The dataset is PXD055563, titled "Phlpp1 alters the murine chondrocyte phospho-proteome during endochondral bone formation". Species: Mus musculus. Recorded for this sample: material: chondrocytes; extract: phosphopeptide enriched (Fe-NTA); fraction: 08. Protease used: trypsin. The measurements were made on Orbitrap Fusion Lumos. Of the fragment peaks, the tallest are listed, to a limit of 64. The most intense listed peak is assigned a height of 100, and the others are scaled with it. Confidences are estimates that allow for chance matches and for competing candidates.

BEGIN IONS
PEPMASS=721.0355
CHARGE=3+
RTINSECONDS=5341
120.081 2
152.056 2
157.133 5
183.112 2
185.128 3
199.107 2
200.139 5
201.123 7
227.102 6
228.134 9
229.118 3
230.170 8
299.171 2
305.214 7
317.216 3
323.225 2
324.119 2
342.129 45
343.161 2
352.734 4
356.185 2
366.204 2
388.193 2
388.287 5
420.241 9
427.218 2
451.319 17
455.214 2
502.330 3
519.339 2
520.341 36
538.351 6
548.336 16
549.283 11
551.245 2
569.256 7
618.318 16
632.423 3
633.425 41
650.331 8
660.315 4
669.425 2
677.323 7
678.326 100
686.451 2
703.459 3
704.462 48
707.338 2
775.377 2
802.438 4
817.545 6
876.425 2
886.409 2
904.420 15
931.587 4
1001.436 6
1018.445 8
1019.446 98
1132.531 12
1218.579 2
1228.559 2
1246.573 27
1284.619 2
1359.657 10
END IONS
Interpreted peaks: 678.326 b(3), 1019.446 b(6), 704.462 y(4)-98, 342.129 internal PED, 633.425 y(3)-98, 520.341 y(2)-98, 1246.573 b(8), 451.319 y(1), 618.318 y(2), 904.420 b(5), 1132.531 b(7), 549.283 b(2), 1359.657 b(9), 420.241 b(1), 228.134 internal IN, 650.331 a(3), 305.214 tag ion, 569.256 internal PEDIN, 201.123 internal DI-28, 227.102 internal EP, 1001.436 b(6)-18, 817.545 y(5)-98, 200.139 internal IN-28, 157.133 internal IA-28, 660.315 b(3)-18, 931.587 y(6)-98, 802.438 y(4), 352.734 y(4)-98^2+, 317.216 y(3)-98^2+, 229.118 internal DI, 185.128 internal IA, 1218.579 a(8), 324.119 internal PED-18, 199.107 internal EP-28, 343.161 internal DIN, 366.204 y(3)^2+, 876.425 a(5), 299.171 internal NIA, 1228.559 b(8)-18, 775.377 b(4), 455.214 internal PEDI, 886.409 b(5)-18
Peptide: [+304.2071]-DEEPEDINIAIS[+79.9663]K[+304.2071]
Confidence: 99%
Chemical formula: C78[13C]14H152N17[15N]4O35P
Monoisotopic mass: 2160.0848 Da
Intensity explained: 88%
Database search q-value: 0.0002
Neutral mass: 2160.085 Da